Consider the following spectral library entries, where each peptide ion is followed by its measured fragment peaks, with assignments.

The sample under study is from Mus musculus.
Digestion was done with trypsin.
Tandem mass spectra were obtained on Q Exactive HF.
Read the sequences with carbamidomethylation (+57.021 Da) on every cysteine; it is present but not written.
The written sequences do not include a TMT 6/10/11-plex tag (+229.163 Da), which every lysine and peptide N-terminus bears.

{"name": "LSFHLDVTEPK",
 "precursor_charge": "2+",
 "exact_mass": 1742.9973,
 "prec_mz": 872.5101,
 "mz_array": [110.072, 120.081, 136.076, 173.150, 175.119, 175.157, 176.160, 186.153, 188.160, 213.088, 223.156, 229.167, 230.171, 251.151, 285.135, 315.260, 318.213, 343.255, 348.167, 354.157, 362.206, 366.178, 372.168, 376.276, 390.201, 397.209, 402.292, 412.277, 430.287, 447.314, 465.247, 471.767, 472.326, 473.329, 485.252, 534.347, 549.361, 559.344, 577.356, 584.364, 596.327, 600.279, 602.283, 602.371, 605.385, 653.350, 686.420, 703.420, 714.416, 786.402, 799.503, 802.490, 827.501, 899.495, 917.516, 942.526, 1030.598, 1041.595, 1124.629, 1142.643, 1167.663, 1271.684, 1586.883, 1587.885],
 "intensity_array": [23, 4, 3, 7, 3, 2, 7, 5, 7, 3, 4, 3, 100, 6, 5, 14, 2, 25, 3, 3, 7, 6, 8, 21, 7, 2, 6, 5, 33, 3, 3, 6, 3, 84, 3, 4, 16, 6, 27, 5, 3, 6, 9, 7, 3, 3, 21, 12, 28, 6, 4, 10, 9, 3, 9, 38, 5, 7, 5, 3, 3, 4, 3, 3],
 "ion": ["imm H", "imm F", "", "", "", "", "", "", "", "", "HL-CO internal", "", "cleaved tag", "HL internal", "FH internal", "a(1)", "", "b(1)", "", "SFH-H2O internal", "", "HLD internal", "SFH internal", "y(1)", "", "", "a(2)", "b(2)-H2O", "b(2)", "", "HLDV internal", "b(6)++", "", "y(2)", "SFHL internal", "", "a(3)", "b(3)-H2O", "b(3)", "y(3)-H2O", "", "", "", "y(3)", "", "", "a(4)", "y(4)", "b(4)", "", "a(5)", "y(5)", "b(5)", "", "y(6)", "b(6)", "y(7)", "b(7)", "b(8)-H2O", "b(8)", "y(8)", "b(9)", "", ""]}
Match confidence: almost certain

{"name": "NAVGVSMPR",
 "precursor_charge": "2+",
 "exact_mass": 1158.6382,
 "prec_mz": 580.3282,
 "mz_array": [102.056, 104.053, 110.072, 112.088, 115.087, 116.071, 140.082, 158.093, 169.134, 170.093, 173.150, 175.119, 176.160, 186.153, 188.160, 197.129, 212.140, 226.119, 230.150, 230.171, 247.197, 254.150, 255.145, 271.177, 272.172, 273.213, 288.204, 301.208, 301.244, 316.219, 329.238, 344.214, 363.722, 375.236, 376.276, 386.187, 387.256, 403.213, 415.251, 428.308, 429.267, 505.320, 514.320, 542.348, 557.349, 571.342, 642.415, 646.336, 661.409, 662.410, 670.410, 671.403, 729.447, 739.431, 745.404, 757.442, 786.421, 816.439, 858.535, 930.483, 984.497, 1001.513, 1002.520, 1005.528],
 "intensity_array": [6, 8, 7, 9, 10, 5, 13, 16, 7, 9, 8, 34, 7, 10, 12, 3, 8, 5, 4, 100, 3, 3, 45, 3, 21, 21, 8, 18, 3, 10, 8, 21, 6, 14, 15, 6, 11, 5, 29, 6, 7, 5, 19, 4, 6, 35, 8, 11, 6, 8, 19, 3, 6, 13, 9, 25, 10, 7, 16, 6, 4, 8, 22, 18],
 "ion": ["", "imm M", "", "imm R-NH3", "", "", "", "y(1)-NH3", "", "", "", "y(1)", "", "", "", "", "", "", "", "cleaved tag", "", "", "y(2)-NH3", "", "y(2)", "", "", "", "", "a(1)", "", "b(1)", "", "", "", "y(3)-NH3", "a(2)", "y(3)", "b(2)", "", "", "", "b(3)", "", "", "b(4)", "a(5)", "y(6)", "", "", "b(5)", "", "a(6)", "b(6)-H2O", "y(7)", "b(6)", "", "y(8)", "", "", "", "", "", ""]}
Match confidence: almost certain

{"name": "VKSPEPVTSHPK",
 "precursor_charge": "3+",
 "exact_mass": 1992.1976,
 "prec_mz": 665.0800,
 "mz_array": [101.072, 110.072, 169.134, 173.150, 175.119, 175.157, 176.160, 186.153, 188.160, 197.104, 197.129, 225.099, 229.168, 230.171, 235.120, 246.128, 298.177, 301.244, 305.698, 316.201, 318.213, 319.210, 329.239, 329.755, 343.752, 373.271, 376.276, 386.260, 387.269, 421.796, 472.327, 473.329, 486.319, 491.249, 494.274, 500.317, 526.849, 539.340, 540.340, 548.844, 552.310, 584.379, 598.378, 601.364, 610.390, 626.893, 639.896, 648.903, 650.363, 671.395, 674.404, 683.413, 686.499, 697.423, 745.536, 773.531, 798.471, 842.502, 845.509, 918.549, 971.630, 994.593, 999.626, 1167.751],
 "intensity_array": [2, 35, 4, 3, 5, 2, 3, 3, 3, 2, 3, 4, 2, 58, 3, 2, 3, 6, 3, 3, 3, 3, 6, 2, 3, 5, 21, 2, 7, 3, 5, 100, 17, 2, 2, 28, 4, 2, 3, 20, 3, 9, 10, 3, 4, 2, 6, 5, 2, 2, 2, 4, 8, 4, 3, 7, 6, 3, 2, 3, 6, 4, 11, 3],
 "ion": ["", "imm H", "PV-CO internal", "", "", "", "", "", "", "SH-CO internal", "PV internal", "SH internal", "", "cleaved tag", "HP internal", "", "PVT internal", "a(1)", "y(3)++", "", "", "", "b(1)", "", "b(2)++", "", "y(1)", "", "b(3)++", "", "", "y(2)", "", "", "", "b(5)++", "", "", "", "b(6)++", "", "", "b(7)++", "", "y(3)", "", "b(8)-H2O++", "b(8)++", "", "KSPE internal", "", "b(9)-H2O++", "b(2)", "y(4)", "a(3)", "b(3)", "y(5)", "", "", "", "a(5)", "y(7)", "b(5)", ""]}
Match confidence: highly likely

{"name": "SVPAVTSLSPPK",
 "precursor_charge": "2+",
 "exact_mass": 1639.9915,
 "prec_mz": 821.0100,
 "mz_array": [141.102, 157.098, 169.097, 173.150, 175.157, 176.160, 185.092, 186.153, 188.160, 201.124, 229.167, 230.171, 252.134, 268.166, 270.146, 273.213, 287.192, 289.208, 299.193, 316.199, 317.203, 351.204, 362.207, 369.214, 370.265, 375.274, 376.276, 386.261, 387.272, 388.276, 390.201, 398.262, 412.255, 415.268, 416.271, 427.254, 438.235, 456.246, 463.254, 473.329, 483.313, 491.250, 513.324, 520.331, 552.372, 556.366, 569.381, 570.383, 584.361, 655.435, 657.414, 683.431, 754.430, 784.477, 853.499, 857.531, 871.511, 956.601, 958.579, 966.584, 984.596, 1053.616, 1071.628, 1225.739],
 "intensity_array": [5, 4, 17, 6, 4, 8, 4, 3, 7, 4, 3, 77, 2, 13, 4, 2, 2, 17, 8, 5, 100, 6, 4, 6, 6, 3, 67, 3, 2, 50, 7, 7, 5, 9, 75, 3, 4, 4, 3, 38, 3, 3, 3, 3, 6, 7, 3, 98, 28, 10, 30, 18, 3, 12, 9, 6, 13, 4, 10, 5, 7, 4, 9, 8],
 "ion": ["PA-CO internal", "SP-CO internal", "PA internal", "", "", "", "SP internal", "", "", "VT internal", "", "cleaved tag", "", "VPA internal", "", "", "", "a(1)", "", "", "b(1)", "", "", "PAVT internal", "", "", "y(1)", "", "", "a(2)", "", "b(2)-H2O", "", "", "b(2)", "", "", "PAVTS internal", "", "y(2)", "", "", "b(3)", "", "y(3)-H2O", "a(4)", "", "y(3)", "b(4)", "a(5)", "y(4)", "b(5)", "", "b(6)", "b(7)-H2O", "y(6)", "b(7)", "a(8)", "y(7)", "b(8)-H2O", "b(8)", "b(9)-H2O", "b(9)", "y(10)"]}
Match confidence: almost certain

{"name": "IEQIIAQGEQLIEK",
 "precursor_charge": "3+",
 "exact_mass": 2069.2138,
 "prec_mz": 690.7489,
 "mz_array": [101.072, 102.056, 120.081, 141.066, 159.077, 168.077, 169.061, 176.160, 183.077, 185.129, 186.088, 187.072, 196.145, 197.128, 199.181, 200.104, 214.156, 230.171, 240.098, 242.150, 257.125, 258.109, 297.120, 298.104, 300.682, 315.131, 315.260, 341.148, 343.255, 357.224, 376.277, 386.168, 413.766, 425.179, 426.163, 444.302, 472.298, 487.309, 489.324, 504.317, 505.320, 539.341, 541.825, 572.362, 599.355, 600.357, 618.404, 654.365, 685.446, 712.442, 713.441, 731.489, 798.534, 825.526, 826.526, 842.522, 859.546, 894.446, 897.564, 914.586, 1025.623, 1045.609, 1082.646, 1211.682],
 "intensity_array": [17, 5, 5, 3, 6, 2, 3, 2, 3, 4, 6, 9, 3, 3, 4, 12, 4, 37, 11, 3, 6, 5, 6, 6, 3, 13, 5, 3, 12, 5, 49, 2, 6, 5, 3, 3, 22, 9, 5, 3, 71, 3, 6, 9, 5, 90, 52, 3, 18, 6, 100, 20, 4, 3, 51, 6, 6, 3, 29, 4, 9, 4, 4, 4],
 "ion": ["imm Q", "imm E", "", "", "GE-CO internal", "", "GE-H2O internal", "", "", "IA internal", "QG internal", "GE internal", "", "", "", "AQ internal", "QI-CO internal", "cleaved tag", "EQ-H2O internal", "QI internal", "AQG internal", "EQ internal", "QGE-H2O internal", "", "", "QGE internal", "a(1)", "", "b(1)", "", "y(1)", "AQGE internal", "", "", "", "a(2)", "b(2)", "y(2)-H2O", "", "", "y(2)", "", "", "a(3)", "", "b(3)", "y(3)", "", "a(4)", "", "b(4)", "y(4)", "a(5)", "", "b(5)", "y(5)-NH3", "y(5)", "", "b(6)", "", "b(7)", "y(7)", "b(8)", "b(9)"]}
Match confidence: almost certain

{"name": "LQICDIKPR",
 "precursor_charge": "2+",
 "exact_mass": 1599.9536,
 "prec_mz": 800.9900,
 "mz_array": [110.072, 112.087, 155.126, 156.123, 158.136, 173.150, 175.119, 175.157, 176.160, 186.153, 188.160, 229.166, 230.171, 248.181, 255.146, 272.172, 313.244, 315.260, 343.255, 360.282, 371.761, 376.276, 386.260, 417.247, 443.319, 455.319, 471.314, 471.350, 556.402, 569.399, 574.377, 584.397, 612.405, 627.440, 629.431, 651.406, 665.404, 722.931, 725.488, 741.518, 742.515, 744.428, 746.408, 770.971, 792.473, 857.547, 859.455, 972.539, 989.564, 1017.575, 1130.657, 1172.676, 1174.678, 1175.682, 1240.698, 1241.692, 1258.718, 1371.801, 1425.811, 1426.814, 1428.823, 1442.835, 1443.837, 1446.845],
 "intensity_array": [2, 3, 2, 3, 2, 5, 9, 3, 6, 6, 6, 4, 100, 2, 3, 9, 3, 19, 25, 2, 3, 6, 9, 3, 5, 3, 24, 5, 3, 3, 2, 5, 4, 2, 4, 4, 5, 2, 5, 2, 39, 3, 3, 4, 7, 3, 23, 4, 2, 8, 6, 3, 3, 3, 2, 4, 8, 5, 4, 5, 5, 7, 20, 17],
 "ion": ["", "imm R-NH3", "", "", "", "", "y(1)", "", "", "", "", "", "cleaved tag", "", "y(2)-NH3", "y(2)", "", "a(1)", "b(1)", "", "y(4)++", "", "", "", "a(2)", "KP internal", "b(2)", "IK internal", "a(3)", "", "", "b(3)", "y(3)-NH3", "", "y(3)", "", "b(7)++", "", "y(4)-NH3", "", "y(4)", "b(4)", "CDIK internal", "", "parent-NH3++", "y(5)", "b(5)", "b(6)", "", "y(6)", "y(7)", "", "", "", "y(8)-H2O", "y(8)-NH3", "y(8)", "", "", "", "", "", "", ""]}
Match confidence: almost certain